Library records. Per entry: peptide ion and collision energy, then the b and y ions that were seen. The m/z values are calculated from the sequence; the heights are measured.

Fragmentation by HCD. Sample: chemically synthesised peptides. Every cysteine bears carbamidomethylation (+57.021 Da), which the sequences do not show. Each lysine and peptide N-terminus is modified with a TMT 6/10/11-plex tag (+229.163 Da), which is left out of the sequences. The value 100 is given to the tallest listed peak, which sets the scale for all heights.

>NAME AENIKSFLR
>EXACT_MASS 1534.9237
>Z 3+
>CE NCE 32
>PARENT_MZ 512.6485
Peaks
'175.119','67' (y1)
'288.203','2' (y2)
'301.207','5' (b1)
'430.250','12' (b2)
'435.271','2' (y3)
'440.284','2' (y5²⁺)
'496.826','5' (y6²⁺)
'507.821','50' (b5²⁺)
'522.303','8' (y4)
'544.293','20' (b3)
'551.337','55' (b6²⁺)
'553.848','22' (y7²⁺)
'618.369','18' (y8²⁺)
'624.871','100' (b7²⁺)
'657.377','5' (b4)
'681.413','92' (b8²⁺)

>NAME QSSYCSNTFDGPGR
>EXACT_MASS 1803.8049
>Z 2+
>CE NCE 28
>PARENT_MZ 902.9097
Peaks
'175.119','2' (y1)
'329.193','2' (y3)
'358.229','11' (b1)
'386.215','100' (y4)
'445.261','4' (b2)
'501.242','2' (y5)
'532.293','3' (b3)
'648.310','1' (y6)
'695.356','3' (b4)
'855.387','2' (b5)
'942.419','1' (b6)
'950.433','1' (y9)
'1056.462','1' (b7)
'1110.463','1' (y10)
'1157.509','1' (b8)
'1304.578','1' (b9)
'1419.605','17' (b10)
'1447.591','2' (y13)

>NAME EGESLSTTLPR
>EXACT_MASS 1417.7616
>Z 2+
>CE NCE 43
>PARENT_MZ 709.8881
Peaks
'175.119','63' (y1)
'272.172','100' (y2)
'359.213','55' (b1)
'385.256','24' (y3)
'416.234','21' (b2)
'486.303','13' (y4)
'545.277','50' (b3)
'587.351','8' (y5)
'632.309','87' (b4)
'674.383','10' (y6)
'745.393','48' (b5)
'787.467','8' (y7)
'832.425','31' (b6)
'874.499','23' (y8)
'933.473','18' (b7)
'1003.542','5' (y9)
'1034.520','15' (b8)
'1060.563','27' (y10)
'1147.604','3' (b9)

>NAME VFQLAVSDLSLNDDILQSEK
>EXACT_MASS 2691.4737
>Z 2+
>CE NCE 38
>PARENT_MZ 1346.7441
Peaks
'329.239','60' (b1)
'376.276','79' (y1)
'476.307','55' (b2)
'505.318','28' (y2)
'592.350','47' (y3)
'604.366','100' (b3)
'717.450','58' (b4)
'720.409','46' (y4)
'788.487','88' (b5)
'833.493','37' (y5)
'887.555','40' (b6)
'946.577','27' (y6)
'1061.604','16' (y7)
'1089.614','35' (b8)
'1202.698','18' (b9)
'1290.674','17' (y9)

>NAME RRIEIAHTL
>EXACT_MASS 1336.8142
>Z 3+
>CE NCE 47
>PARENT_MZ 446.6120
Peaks
'132.102','13' (y1)
'193.639','1' (b1²⁺)
'233.150','8' (y2)
'271.690','11' (b2²⁺)
'328.232','6' (b3²⁺)
'386.271','7' (b1)
'392.753','100' (b4²⁺)
'449.295','22' (b5²⁺)
'484.814','10' (b6²⁺)
'542.372','1' (b2)
'784.499','3' (b4)
'897.583','3' (b5)
'968.620','1' (b6)

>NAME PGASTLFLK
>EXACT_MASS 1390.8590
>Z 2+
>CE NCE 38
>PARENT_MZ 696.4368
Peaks
'327.223','3' (b1)
'376.276','100' (y1)
'384.244','32' (b2)
'455.282','45' (b3)
'489.360','47' (y2)
'542.314','27' (b4)
'636.428','49' (y3)
'643.361','36' (b5)
'749.512','19' (y4)
'756.445','44' (b6)
'850.560','14' (y5)
'903.514','35' (b7)
'937.592','19' (y6)
'1008.629','7' (y7)
'1016.598','18' (b8)
'1065.651','9' (y8)

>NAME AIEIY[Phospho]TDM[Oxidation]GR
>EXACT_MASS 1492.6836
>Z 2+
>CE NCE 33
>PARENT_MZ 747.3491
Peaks
'175.119','31' (y1)
'232.140','24' (y2)
'301.207','54' (b1)
'379.176','100' (y3)
'414.291','49' (b2)
'543.334','48' (b3)
'595.250','4' (y5)
'656.418','29' (b4)
'838.280','4' (y6)
'899.448','18' (b5)
'951.364','7' (y7)
'1000.495','6' (b6)
'1080.407','7' (y8)
'1115.522','85' (b7)
'1193.491','8' (y9)
'1262.558','6' (b8)
'1319.579','5' (b9)

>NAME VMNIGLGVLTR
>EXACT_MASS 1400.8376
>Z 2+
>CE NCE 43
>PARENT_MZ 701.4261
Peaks
'175.119','100' (y1)
'276.167','15' (y2)
'329.239','96' (b1)
'389.251','12' (y3)
'460.279','42' (b2)
'537.310','5' (y10²⁺)
'545.341','18' (y5)
'574.322','95' (b3)
'658.425','8' (y6)
'687.406','29' (b4)
'715.446','34' (y7)
'744.428','81' (b5)
'828.530','16' (y8)
'857.512','26' (b6)
'914.533','86' (b7)
'942.573','25' (y9)
'1013.602','17' (b8)
'1073.614','52' (y10)
'1126.686','4' (b9)

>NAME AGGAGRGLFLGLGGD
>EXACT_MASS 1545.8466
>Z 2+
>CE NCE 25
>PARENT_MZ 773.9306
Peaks
'134.045','4' (y1)
'248.088','11' (y3)
'301.207','24' (b1)
'358.229','6' (b2)
'361.172','5' (y4)
'415.250','4' (b3)
'418.193','19' (y5)
'435.261','6' (b8²⁺)
'486.287','7' (b4)
'508.796','19' (b9²⁺)
'531.277','14' (y6)
'565.338','36' (b10²⁺)
'593.848','22' (b11²⁺)
'650.390','100' (b12²⁺)
'678.346','8' (y7)
'678.901','52' (b13²⁺)
'699.410','11' (b6)
'707.412','71' (b14²⁺)
'848.451','6' (y9)
'869.515','7' (b8)
'1016.584','8' (b9)
'1129.668','10' (b10)
'1246.654','16' (y14)

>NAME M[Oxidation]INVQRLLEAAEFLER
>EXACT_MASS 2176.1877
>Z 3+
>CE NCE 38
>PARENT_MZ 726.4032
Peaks
'175.119','100' (y1)
'304.162','9' (y2)
'377.206','5' (b1)
'417.246','8' (y3)
'490.290','3' (b2)
'494.284','8' (b6²⁺)
'550.826','4' (b7²⁺)
'564.314','35' (y4)
'604.333','7' (b3)
'671.889','7' (b9²⁺)
'673.875','6' (y11²⁺)
'693.357','9' (y5)
'703.401','13' (b4)
'707.408','10' (b10²⁺)
'737.904','7' (y12²⁺)
'742.926','8' (b11²⁺)
'764.394','19' (y6)
'787.438','9' (y13²⁺)
'807.448','23' (b12²⁺)
'835.431','42' (y7)
'844.460','12' (y14²⁺)
'880.982','8' (b13²⁺)
'901.002','29' (y15²⁺)
'964.473','27' (y8)
'1077.557','21' (y9)
'1190.642','18' (y10)